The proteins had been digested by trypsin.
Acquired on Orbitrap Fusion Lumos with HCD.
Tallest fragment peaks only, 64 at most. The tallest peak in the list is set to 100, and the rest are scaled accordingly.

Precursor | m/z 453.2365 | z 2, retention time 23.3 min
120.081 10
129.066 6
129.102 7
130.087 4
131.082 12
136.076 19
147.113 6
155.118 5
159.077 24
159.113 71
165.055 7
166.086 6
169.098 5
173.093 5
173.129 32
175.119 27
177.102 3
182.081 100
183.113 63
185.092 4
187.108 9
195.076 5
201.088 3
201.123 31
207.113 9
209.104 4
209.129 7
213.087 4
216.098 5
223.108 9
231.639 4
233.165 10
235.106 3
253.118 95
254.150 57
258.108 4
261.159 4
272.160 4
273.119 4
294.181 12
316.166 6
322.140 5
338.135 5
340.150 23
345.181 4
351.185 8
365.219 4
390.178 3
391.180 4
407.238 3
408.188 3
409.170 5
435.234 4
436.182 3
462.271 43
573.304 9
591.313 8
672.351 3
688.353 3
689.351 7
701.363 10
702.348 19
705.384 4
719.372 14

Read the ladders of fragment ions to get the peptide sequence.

The precursor ion at m/z 453.2365 carries charge 2+, so its neutral mass is 904.458 Da.

Stepping through the y ions from the C-terminus, beginning from water plus a proton (19.018):
y1 147.113: +128.095 = K
y2 294.181: +147.068 = F
y3 365.219: +71.038 = A
y4 462.271: +97.052 = P
y5 591.313: +129.042 = E
y6 719.372: +128.059 = Q
Between the last y ion and the whole peptide (MH+): 186.09 = perhaps W, or S + V (order unknown)

These singly charged ions give only part of the sequence: [gap 186.09]QEPAFK.

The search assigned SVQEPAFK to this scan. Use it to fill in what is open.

SV accounts for the 186.09 gap (calc. 186.100).
Total: 904.465 Da calculated, 904.458 Da from the precursor.

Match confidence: 0.90
Peak identities: 147.113: y1; 294.181: y2; 365.219: y3; 462.271: y4; 231.639: y4(2+); 591.313: y5; 719.372: y6; 187.108: b2; 129.102: y1-H2O; 130.087: y1-NH3; 573.304: y5-H2O; 701.363: y6-H2O; 702.348: y6-NH3; 351.185: y6-H2O(2+); 169.098: b2-H2O; 159.113: a2; 316.166: PAF internal; 120.081: Imm-F